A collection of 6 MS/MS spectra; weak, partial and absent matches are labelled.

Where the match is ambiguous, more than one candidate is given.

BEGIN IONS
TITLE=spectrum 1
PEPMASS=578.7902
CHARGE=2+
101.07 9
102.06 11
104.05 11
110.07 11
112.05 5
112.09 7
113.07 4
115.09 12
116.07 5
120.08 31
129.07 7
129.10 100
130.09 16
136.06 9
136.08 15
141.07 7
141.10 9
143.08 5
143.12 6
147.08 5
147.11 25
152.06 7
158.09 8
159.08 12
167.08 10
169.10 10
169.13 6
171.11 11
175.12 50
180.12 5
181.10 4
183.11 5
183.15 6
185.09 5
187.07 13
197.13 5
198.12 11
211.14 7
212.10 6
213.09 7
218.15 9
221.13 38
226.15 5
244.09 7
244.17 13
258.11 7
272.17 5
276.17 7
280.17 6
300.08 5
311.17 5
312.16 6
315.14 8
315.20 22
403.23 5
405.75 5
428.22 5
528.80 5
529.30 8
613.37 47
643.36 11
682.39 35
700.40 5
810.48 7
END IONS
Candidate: TFKS[Phospho]PIIDR
Assignment confidence: almost certain
Close rivals: none found
Peak annotations: 175.12 (y1) | 613.37 (y5) | 221.13 (a2) | 682.39 (y6-H3PO4) | 120.08 (F immonium) | 158.09 (y1-NH3) | 810.48 (y7-H3PO4) | 112.09 (R-NH3 immonium) | 403.23 (y3) | 405.75 (y7-H3PO4^2)

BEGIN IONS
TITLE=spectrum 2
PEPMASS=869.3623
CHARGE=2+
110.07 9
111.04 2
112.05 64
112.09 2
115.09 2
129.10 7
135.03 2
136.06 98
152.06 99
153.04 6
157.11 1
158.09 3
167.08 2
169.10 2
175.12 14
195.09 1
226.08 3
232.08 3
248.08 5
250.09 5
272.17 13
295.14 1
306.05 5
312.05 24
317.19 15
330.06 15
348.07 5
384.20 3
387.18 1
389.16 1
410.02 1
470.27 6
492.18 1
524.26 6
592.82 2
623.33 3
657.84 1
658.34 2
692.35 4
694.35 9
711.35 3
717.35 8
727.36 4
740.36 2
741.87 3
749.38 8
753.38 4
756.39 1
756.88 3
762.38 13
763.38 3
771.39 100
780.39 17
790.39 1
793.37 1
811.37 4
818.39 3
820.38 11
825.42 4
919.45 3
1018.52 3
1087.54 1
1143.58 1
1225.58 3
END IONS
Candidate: S[Phospho]ASRAS[Phospho]VTTPTSDAAR
Assignment confidence: more likely than not
Close rivals: SAS[Phospho]RAS[Phospho]VTTPTSDAAR (less likely)
The doubt is over which residue is modified.
Peak annotations for the leading candidate: 317.19 (y3) | 175.12 (y1) | 820.38 (precursor-H3PO4^2) | 717.35 (y7) | 919.45 (y9) | 158.09 (y1-NH3) | 384.20 (b4-H3PO4) | 1018.52 (y10) | 818.39 (y8) | 112.09 (R-NH3 immonium) | 1087.54 (y11-H3PO4) | 157.11 (y1-H2O) | 657.84 (y13-H3PO4^2)

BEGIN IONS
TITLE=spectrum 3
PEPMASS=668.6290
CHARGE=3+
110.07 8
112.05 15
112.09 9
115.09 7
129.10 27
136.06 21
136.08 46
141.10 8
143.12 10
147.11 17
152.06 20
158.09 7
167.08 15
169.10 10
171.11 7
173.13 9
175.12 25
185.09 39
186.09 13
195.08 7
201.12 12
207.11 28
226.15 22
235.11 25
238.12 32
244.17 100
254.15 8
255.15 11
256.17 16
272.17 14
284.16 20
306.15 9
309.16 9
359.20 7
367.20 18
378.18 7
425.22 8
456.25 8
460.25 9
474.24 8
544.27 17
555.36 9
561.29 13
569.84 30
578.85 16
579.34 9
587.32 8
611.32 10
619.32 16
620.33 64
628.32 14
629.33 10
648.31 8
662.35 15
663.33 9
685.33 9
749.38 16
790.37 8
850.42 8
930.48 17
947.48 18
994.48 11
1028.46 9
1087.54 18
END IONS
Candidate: [Acetyl]-AAVTVS[Phospho]PAAS[Phospho]PTSTTTSPR
Assignment confidence: highly likely
Close rivals: [Acetyl]-AAVT[Phospho]VSPAAS[Phospho]PTSTTTSPR (less likely)
The doubt is over which residue is modified.
Peak annotations for the leading candidate: 185.09 (b2) | 175.12 (y1) | 284.16 (b3) | 1087.54 (y11-H3PO4) | 367.20 (b4-H2O) | 947.48 (y9) | 544.27 (y5-NH3) | 749.38 (y7) | 256.17 (a3) | 167.08 (b2-H2O) | 662.35 (y6) | 272.17 (y2) | 628.32 (y13-H3PO4^2) | 561.29 (y5) | 255.15 (y2-NH3) | 112.09 (R-NH3 immonium) | 460.25 (y4) | 474.24 (y9^2) | 850.42 (y8) | 158.09 (y1-NH3) | 359.20 (y3)

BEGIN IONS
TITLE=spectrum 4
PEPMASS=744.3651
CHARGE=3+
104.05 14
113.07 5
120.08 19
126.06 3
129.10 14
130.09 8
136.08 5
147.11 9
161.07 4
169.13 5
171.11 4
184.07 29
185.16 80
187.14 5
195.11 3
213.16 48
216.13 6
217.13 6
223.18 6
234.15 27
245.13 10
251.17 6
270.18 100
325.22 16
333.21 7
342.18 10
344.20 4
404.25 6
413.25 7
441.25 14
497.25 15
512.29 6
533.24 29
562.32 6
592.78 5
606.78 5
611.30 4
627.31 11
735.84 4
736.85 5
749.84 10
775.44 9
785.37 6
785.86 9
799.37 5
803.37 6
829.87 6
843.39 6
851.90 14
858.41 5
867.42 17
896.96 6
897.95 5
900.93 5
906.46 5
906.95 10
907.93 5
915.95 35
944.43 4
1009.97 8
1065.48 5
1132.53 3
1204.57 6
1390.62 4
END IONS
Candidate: LTQWLTYSLM[Oxidation]QPM[Oxidation]QSIMK
Assignment confidence: less likely
Close rivals: LTQWLTYSLM[Oxidation]QPMQSIM[Oxidation]K (less likely); SSTDKNASSGWLTSFLDTVSK (less likely)
Peak annotations for the leading candidate: 129.10 (y1-H2O) | 104.05 (M immonium) | 851.90 (y14^2) | 147.11 (y1) | 130.09 (y1-NH3) | 843.39 (y14-NH3^2) | 136.08 (Y immonium) | 187.14 (a2) | 906.46 (b7) | 611.30 (y10-NH3^2) | 735.84 (y12-H2O^2)

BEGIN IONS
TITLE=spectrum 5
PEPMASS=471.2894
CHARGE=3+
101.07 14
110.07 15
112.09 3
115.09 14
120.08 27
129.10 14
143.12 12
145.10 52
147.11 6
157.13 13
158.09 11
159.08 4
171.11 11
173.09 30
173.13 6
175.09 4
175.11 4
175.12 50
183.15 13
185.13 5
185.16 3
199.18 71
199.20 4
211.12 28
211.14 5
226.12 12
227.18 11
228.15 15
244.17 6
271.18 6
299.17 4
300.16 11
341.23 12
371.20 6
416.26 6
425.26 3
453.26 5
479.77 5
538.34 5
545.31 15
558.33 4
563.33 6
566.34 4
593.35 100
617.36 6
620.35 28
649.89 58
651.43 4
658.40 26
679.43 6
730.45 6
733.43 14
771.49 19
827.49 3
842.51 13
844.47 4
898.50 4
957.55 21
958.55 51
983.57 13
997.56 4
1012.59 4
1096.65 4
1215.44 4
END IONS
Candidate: LLARPQIGFQLR
Assignment confidence: almost certain
Close rivals: none found
Peak annotations: 593.35 (y10^2) | 199.18 (a2) | 649.89 (y11^2) | 958.55 (y8) | 175.12 (y1) | 620.35 (y5) | 120.08 (F immonium) | 228.15 (AR internal) | 101.07 (Q immonium) | 733.43 (y6) | 157.13 (LA-CO internal) | 226.12 (PQ internal) | 143.12 (IG-CO internal) | 227.18 (b2) | 158.09 (y1-NH3) | 171.11 (IG internal) | 271.18 (y2-NH3) | 679.43 (b6) | 416.26 (y3) | 563.33 (y4) | 453.26 (ARPQ internal) | 479.77 (y8^2) | 185.13 (LA internal) | 844.47 (y7-NH3) | 299.17 (QIG internal) | 651.43 (a6) | 112.09 (R-NH3 immonium) | 425.26 (b8^2)

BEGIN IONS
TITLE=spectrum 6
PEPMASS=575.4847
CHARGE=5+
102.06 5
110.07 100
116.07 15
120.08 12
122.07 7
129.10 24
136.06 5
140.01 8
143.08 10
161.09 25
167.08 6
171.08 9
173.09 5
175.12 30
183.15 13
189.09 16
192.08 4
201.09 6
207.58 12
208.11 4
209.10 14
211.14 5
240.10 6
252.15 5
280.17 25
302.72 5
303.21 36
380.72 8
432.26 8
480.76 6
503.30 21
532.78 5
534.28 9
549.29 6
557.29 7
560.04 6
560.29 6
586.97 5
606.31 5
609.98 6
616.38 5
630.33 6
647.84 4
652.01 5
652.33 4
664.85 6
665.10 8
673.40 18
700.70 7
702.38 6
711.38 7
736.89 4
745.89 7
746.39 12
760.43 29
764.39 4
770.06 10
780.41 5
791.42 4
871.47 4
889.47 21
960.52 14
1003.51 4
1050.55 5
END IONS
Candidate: TSS[Phospho]PLAHFESRPLVSSHAESGLAEKR
Assignment confidence: more likely than not
Close rivals: TSSPLAHFESRPLVS[Phospho]SHAESGLAEKR (less likely); TSSPLAHFES[Phospho]RPLVSSHAESGLAEKR (less likely)
The doubt is over which residue is modified.
Peak annotations for the leading candidate: 110.07 (H immonium) | 303.21 (y2) | 175.12 (y1) | 760.43 (y7) | 161.09 (a2) | 889.47 (y8) | 503.30 (y4) | 673.40 (y6) | 189.09 (b2) | 209.10 (AH internal) | 960.52 (y9) | 183.15 (PL-CO internal) | 120.08 (F immonium) | 746.39 (y20^3) | 770.06 (y21^3) | 171.08 (b2-H2O) | 380.72 (y7^2) | 432.26 (y3) | 700.70 (y19^3) | 549.29 (y10^2) | 201.09 (AE internal) | 480.76 (y9^2) | 102.06 (E immonium) | 211.14 (PL internal) | 616.38 (y5) | 173.09 (AE-CO internal) | 252.15 (y4^2) | 1050.55 (y19^2) | 871.47 (y8-H2O)

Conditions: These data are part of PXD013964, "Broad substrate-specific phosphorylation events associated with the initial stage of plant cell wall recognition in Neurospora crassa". The biological material was derived from Neurospora crassa. Mycelia lysed, reduced, alkylated, trypsin digested, C18 desalted; 200 µg peptides enriched for phosphopeptides by Fe3+-NTA IMAC; label-free LC-MS/MS on Q Exactive (HF) for global and phospho-proteome. Peptides were generated by digestion with trypsin.